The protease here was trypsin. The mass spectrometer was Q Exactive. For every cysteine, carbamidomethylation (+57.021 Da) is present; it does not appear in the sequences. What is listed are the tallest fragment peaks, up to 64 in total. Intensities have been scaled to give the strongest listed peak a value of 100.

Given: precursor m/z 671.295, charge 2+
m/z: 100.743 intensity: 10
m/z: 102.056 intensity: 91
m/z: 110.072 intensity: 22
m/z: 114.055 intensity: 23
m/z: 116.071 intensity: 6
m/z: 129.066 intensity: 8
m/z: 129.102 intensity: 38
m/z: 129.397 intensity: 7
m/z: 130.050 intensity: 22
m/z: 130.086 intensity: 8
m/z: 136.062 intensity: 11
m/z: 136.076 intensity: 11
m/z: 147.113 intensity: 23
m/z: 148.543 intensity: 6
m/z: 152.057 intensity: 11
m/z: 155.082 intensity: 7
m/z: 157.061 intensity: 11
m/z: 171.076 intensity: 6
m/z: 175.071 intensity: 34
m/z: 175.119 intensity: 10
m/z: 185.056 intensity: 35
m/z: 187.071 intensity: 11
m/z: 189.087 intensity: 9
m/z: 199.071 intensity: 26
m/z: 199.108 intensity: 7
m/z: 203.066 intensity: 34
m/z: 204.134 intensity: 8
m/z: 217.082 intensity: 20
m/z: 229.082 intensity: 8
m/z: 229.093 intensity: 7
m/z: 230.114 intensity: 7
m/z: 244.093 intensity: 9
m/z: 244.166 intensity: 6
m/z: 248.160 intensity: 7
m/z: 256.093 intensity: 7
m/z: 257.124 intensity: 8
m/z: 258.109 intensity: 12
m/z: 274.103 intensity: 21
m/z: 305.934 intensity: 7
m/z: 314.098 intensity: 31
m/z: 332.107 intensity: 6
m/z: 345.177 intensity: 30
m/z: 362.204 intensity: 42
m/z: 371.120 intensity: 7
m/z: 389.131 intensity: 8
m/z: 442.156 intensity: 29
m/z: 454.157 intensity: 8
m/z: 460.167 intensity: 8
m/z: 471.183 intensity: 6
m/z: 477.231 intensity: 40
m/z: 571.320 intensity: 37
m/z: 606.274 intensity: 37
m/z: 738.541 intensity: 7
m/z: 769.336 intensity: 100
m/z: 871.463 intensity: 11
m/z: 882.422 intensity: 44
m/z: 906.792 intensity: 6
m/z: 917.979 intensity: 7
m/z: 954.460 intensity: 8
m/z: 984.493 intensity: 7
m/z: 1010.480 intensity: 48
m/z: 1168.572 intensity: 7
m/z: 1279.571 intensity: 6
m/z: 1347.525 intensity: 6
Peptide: DSEGALYEDNTK (secure, 99%)
Modifications: none
Elemental formula: C55H84N14O25
Matched intensity: 71%
Measured neutral mass: 1340.575 Da
Peak annotations: {"102.056": "immonium E", "129.066": "int. GA", "129.102": "y1-H2O", "130.086": "y1-NH3", "136.076": "immonium Y", "147.113": "y1", "175.071": "a2", "185.056": "b2-H2O", "187.071": "int. EG", "189.087": "int. SE-CO", "199.071": "int. SE-H2O", "203.066": "b2", "217.082": "int. SE", "248.160": "y2", "256.093": "int. SEG-H2O", "258.109": "int. EGA", "274.103": "int. SEG", "314.098": "b3-H2O", "332.107": "b3", "345.177": "y3-NH3", "362.204": "y3", "371.120": "b4-H2O", "389.131": "b4", "442.156": "b5-H2O", "460.167": "b5", "477.231": "y4", "606.274": "y5", "769.336": "y6", "882.422": "y7", "1010.480": "y9"}